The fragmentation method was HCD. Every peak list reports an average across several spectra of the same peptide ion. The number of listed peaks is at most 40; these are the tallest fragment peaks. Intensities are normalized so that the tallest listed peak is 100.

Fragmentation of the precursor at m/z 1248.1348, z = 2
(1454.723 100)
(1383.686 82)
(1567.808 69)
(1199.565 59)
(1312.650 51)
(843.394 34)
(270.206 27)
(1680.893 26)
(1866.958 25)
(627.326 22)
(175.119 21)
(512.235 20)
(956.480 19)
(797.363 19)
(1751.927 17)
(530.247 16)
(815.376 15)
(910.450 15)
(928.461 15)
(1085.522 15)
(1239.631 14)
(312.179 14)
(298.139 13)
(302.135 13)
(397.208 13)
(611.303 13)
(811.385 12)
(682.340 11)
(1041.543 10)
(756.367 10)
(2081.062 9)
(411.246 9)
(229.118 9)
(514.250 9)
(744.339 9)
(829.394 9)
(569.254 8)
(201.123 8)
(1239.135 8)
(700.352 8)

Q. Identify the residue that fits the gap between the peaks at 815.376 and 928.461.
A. Peak-to-peak difference 113.085; matches leucine or isoleucine (L/I), residue mass 113.084.

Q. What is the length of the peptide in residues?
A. 23 residues long.

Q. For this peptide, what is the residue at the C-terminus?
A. Arginine, R.

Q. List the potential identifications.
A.
1. EVSVDVDALLAAINEISESEVHR (firm, 99%)

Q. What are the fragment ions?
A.
- 1454.723: y13
- 1383.686: y12
- 1567.808: y14
- 1199.565: y10
- 1312.650: y11
- 843.394: y7
- 1680.893: y15
- 1866.958: y17
- 627.326: y5
- 175.119: y1
- 512.235: b5-H2O
- 956.480: y8
- 797.363: b8-H2O
- 1751.927: y16
- 530.247: b5
- 815.376: b8
- 910.450: b9-H2O
- 928.461: b9
- 1085.522: y9
- 1239.631: parent-NH3²⁺
- 312.179: y2
- 298.139: b3-H2O
- 302.135: SVD internal
- 397.208: b4-H2O
- 611.303: b6-H2O
- 1041.543: b10
- 756.367: y6
- 2081.062: y19
- 411.246: y3
- 229.118: b2
- 744.339: b7
- 201.123: a2
- 1239.135: parent-H2O²⁺

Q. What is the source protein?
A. Uncharacterized protein YodD (yodD, P64519), residues 14 to 36.

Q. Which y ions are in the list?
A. y1, y2, y3, y5, y6, y7, y8, y9, y10, y11, y12, y13, y14, y15, y16, y17 and y19.